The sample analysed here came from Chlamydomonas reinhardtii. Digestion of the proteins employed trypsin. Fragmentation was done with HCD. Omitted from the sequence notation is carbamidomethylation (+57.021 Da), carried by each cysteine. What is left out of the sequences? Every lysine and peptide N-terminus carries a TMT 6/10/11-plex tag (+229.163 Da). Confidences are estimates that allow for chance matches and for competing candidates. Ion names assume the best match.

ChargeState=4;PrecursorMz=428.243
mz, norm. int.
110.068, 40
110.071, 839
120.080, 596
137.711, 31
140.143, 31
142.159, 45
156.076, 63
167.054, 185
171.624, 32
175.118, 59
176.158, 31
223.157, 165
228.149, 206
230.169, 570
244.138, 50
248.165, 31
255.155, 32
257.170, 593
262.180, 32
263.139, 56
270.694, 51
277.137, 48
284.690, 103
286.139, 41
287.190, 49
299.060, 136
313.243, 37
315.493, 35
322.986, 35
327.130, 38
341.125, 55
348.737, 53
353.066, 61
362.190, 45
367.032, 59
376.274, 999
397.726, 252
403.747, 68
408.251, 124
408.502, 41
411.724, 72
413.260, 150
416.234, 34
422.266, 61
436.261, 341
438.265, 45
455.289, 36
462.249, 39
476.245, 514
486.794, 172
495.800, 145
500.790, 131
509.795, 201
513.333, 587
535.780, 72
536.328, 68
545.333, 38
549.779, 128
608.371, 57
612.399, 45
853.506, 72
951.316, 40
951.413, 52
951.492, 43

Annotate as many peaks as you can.
y1 +K 376.274; y2 +H 513.333; y2(2+) 257.170; y3 +V 612.399; b2(2+) +RS[+79.9663] 277.137; b4(2+) +LG 362.190; b5(2+) +V 411.724; b6(2+) +E 476.245; b7(2+) +F 549.779; b2-98 455.289; b2-98(2+) 228.149; b3-98(2+) 284.690; b6-98 853.506; b7-98(2+) 500.790; p-98(4+) 403.747; internal-GVE 286.139; imm. H 110.071; imm. F 120.080; cleaved tag 230.169

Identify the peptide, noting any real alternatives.
RS[+79.9663]LGVEFVHK, 99%

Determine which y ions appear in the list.
y1, y2 and y3.

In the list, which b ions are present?
b2, b4, b5, b6 and b7.

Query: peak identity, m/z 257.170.
The signal at m/z 257.170 is annotated y2(2+): the last 2 residues (HK), charge 2+.